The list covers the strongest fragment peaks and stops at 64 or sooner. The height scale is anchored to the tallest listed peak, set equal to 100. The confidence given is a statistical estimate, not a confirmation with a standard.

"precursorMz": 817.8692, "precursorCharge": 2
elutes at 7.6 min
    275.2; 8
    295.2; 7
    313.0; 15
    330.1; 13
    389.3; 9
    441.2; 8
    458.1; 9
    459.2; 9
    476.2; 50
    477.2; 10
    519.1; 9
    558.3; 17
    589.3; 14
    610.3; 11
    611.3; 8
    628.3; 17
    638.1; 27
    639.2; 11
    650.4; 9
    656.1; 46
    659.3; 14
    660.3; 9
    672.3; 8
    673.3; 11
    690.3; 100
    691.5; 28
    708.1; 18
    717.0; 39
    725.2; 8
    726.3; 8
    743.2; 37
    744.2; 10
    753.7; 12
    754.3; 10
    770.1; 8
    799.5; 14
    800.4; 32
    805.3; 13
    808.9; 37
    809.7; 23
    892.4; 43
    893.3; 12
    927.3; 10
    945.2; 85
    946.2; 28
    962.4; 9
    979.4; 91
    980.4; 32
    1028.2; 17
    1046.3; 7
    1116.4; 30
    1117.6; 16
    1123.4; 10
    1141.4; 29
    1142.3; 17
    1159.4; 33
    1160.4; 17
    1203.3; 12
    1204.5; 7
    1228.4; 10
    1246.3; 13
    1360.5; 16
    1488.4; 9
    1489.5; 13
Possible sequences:
* SDDNSHSSDTISNKK, probability 99%
Mods: none
Theoretical neutral mass: 1633.7180 Da
Precursor mass error: +3.6 ppm
Share of listed intensity explained: 76%
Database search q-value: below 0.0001
Protein: Magnesium and cobalt efflux protein CorC (corC, P0AE80)
Organism: Escherichia coli
Interpreted peaks: 275.2 = y2; 389.3 = y3; 458.1 = y4-H2O; 459.2 = y4-NH3; 476.2 = y4; 477.2 = y4 13C; 519.1 = b5; 589.3 = y5; 638.1 = b6-H2O; 639.2 = b6-H2O 13C; 650.4 = y12-H2O(2+); 656.1 = b6; 659.3 = y12(2+); 672.3 = y6-H2O; 673.3 = y6-NH3; 690.3 = y6; 691.5 = y6 13C; 717.0 = y13(2+); 725.2 = b7-H2O; 743.2 = b7; 744.2 = b7 13C; 805.3 = y7; 808.9 = prec-H2O(2+); 892.4 = y8; 893.3 = y8 13C; 927.3 = b9-H2O; 945.2 = b9; 946.2 = b9 13C; 962.4 = y9-NH3; 979.4 = y9; 980.4 = y9 13C; 1046.3 = b10; 1116.4 = y10; 1117.6 = y10 13C; 1141.4 = b11-H2O; 1159.4 = b11; 1160.4 = b11 13C; 1228.4 = b12-H2O; 1246.3 = b12; 1360.5 = b13; 1488.4 = b14

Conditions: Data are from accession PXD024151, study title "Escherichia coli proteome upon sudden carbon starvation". Biological source: Escherichia coli. Experimental condition: material: cells. Protease used: trypsin. The fragmentation method was CID, and the measurements were made on LTQ Orbitrap Elite. Low-resolution MS/MS; allow 0.5 m/z on fragment masses.